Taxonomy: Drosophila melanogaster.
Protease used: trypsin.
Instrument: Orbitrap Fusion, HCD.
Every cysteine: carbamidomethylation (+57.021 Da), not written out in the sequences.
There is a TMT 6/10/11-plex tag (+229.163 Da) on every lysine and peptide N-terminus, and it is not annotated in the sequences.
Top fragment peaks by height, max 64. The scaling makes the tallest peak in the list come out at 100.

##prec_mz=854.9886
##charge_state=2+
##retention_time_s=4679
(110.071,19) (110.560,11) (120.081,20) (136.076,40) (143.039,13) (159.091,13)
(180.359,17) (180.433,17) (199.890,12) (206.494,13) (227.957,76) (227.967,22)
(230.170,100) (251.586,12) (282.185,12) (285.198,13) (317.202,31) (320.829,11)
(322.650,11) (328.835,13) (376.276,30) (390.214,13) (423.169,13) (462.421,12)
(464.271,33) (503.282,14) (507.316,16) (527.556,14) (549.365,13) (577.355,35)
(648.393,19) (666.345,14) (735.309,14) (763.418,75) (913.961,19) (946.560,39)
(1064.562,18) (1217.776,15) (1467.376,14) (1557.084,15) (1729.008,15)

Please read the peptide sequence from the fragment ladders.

Taking the precursor at m/z 854.9886 with its charge of 2+, we get a neutral mass of 1707.963 Da.

y series, read from the C-terminus, starting from water plus a proton (19.018):
y1 376.276: +357.258 = K(+229.16)
y2 507.316: +131.040 = M
y? 946.560: +439.244 = residues not identified by this step
Taking the last y ion from MH+ leaves 762.41 = residues not identified by this step

Here is the b series, read from the N-terminus and starting from a proton (1.007):
b1 317.202: +316.195 = S with the terminal +229.16
b2 464.271: +147.069 = F
b3 577.355: +113.084 = L/I
b4 648.393: +71.038 = A
b5 763.418: +115.025 = D

These steps get as far as SFLAD[439.244]MK, leaving the gaps open. Leu and Ile weigh the same, so both are written L.

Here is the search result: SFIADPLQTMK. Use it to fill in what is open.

- PLQT: calculated 439.243, observed 439.244
Its calculated mass is 1707.964 Da, and the precursor gives 1707.963.

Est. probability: 99%
Assigned peaks: 120.081 = immonium F | 230.170 = cleaved tag | 317.202 = b1+ | 376.276 = y1+ | 464.271 = b2+ | 507.316 = y2+ | 549.365 = a3+ | 577.355 = b3+ | 648.393 = b4+ | 763.418 = b5+ | 946.560 = y6+